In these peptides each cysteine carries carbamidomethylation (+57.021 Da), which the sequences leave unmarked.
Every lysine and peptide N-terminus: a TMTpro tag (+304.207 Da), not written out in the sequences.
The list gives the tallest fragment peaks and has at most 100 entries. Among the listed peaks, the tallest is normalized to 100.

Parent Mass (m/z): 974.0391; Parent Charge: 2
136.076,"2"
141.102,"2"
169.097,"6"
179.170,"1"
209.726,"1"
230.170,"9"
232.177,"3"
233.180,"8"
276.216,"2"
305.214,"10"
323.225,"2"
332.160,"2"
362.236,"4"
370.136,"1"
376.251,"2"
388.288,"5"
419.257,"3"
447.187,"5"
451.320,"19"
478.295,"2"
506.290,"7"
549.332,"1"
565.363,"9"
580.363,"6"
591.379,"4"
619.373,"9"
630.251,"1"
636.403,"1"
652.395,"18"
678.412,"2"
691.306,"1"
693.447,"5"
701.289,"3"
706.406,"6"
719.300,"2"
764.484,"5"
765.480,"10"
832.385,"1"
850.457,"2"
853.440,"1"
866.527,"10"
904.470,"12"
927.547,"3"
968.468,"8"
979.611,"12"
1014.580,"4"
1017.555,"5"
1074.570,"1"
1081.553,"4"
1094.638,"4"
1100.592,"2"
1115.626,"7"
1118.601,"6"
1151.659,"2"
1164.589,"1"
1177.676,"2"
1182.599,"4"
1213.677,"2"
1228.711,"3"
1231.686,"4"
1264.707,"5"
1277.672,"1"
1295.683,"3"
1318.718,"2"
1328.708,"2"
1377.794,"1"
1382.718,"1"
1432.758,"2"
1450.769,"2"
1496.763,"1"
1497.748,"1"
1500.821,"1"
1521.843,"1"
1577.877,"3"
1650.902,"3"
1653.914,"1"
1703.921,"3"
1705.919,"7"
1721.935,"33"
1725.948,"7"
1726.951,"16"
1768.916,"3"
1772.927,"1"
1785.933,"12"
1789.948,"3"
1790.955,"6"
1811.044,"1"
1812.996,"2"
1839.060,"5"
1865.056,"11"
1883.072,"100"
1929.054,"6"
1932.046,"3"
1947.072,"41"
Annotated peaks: 451.320 is y(1)+ +K, 565.363 is y(2)+ +N, 652.395 is y(3)+ +S, 765.480 is y(4)+ +L, 866.527 is y(5)+ +T, 979.611 is y(6)+ +L, 1094.638 is y(7)+ +D, 1328.708 is y(9)+ +SM[+15.9949], 362.236 is b(1)+ +G, 419.257 is b(2)+ +G, 506.290 is b(3)+ +S, 619.373 is b(4)+ +L, 706.406 is b(5)+ +S, 853.440 is b(6)+ +M[+15.9949], 968.468 is b(7)+ +D, 1081.553 is b(8)+ +L, 1182.599 is b(9)+ +T, 1295.683 is b(10)+ +L, 1382.718 is b(11)+ +S, 1496.763 is b(12)+ +N, 1177.676 is y(8)-CH4SO+, 1264.707 is y(9)-CH4SO+, 1377.794 is y(10)-CH4SO+, 1521.843 is y(12)-CH4SO+, 904.470 is b(7)-CH4SO+, 1017.555 is b(8)-CH4SO+, 1118.601 is b(9)-CH4SO+, 1164.589 is b(9)-H2O+, 1231.686 is b(10)-CH4SO+, 1277.672 is b(10)-H2O+, 1318.718 is b(11)-CH4SO+, 1432.758 is b(12)-CH4SO+, 478.295 is a(3)+, 591.379 is a(4)+, 678.412 is a(5)+, 1947.072 is p+, 305.214 is intact tag
ID: GGSLSM[+15.9949]DLTLSNK (firm, 99%)
Modifications: oxidation on M6
Molecular formula: C70[13C]14H145N17[15N]4O28S
Theoretical neutral mass: 1946.0640 Da
Precursor mass error: -0.2 ppm
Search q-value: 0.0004
Protein match: AP-1 complex subunit beta-1-like (LOC103051159, A0A9F2WMA2)
Organism: Python bivittatus
Observed mass: 1946.064 Da

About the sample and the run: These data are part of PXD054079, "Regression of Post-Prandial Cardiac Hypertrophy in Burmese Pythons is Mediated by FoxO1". Organism(s): Python bivittatus. Recorded for this sample: material: heart ventricle tissue; mixed: pooled feeding timepoints (TMT multiplex). Proteolytic enzyme: trypsin. For these measurements the instrument was Q Exactive HF-X. The software merged each recognised isotope cluster into one peak at charge 1.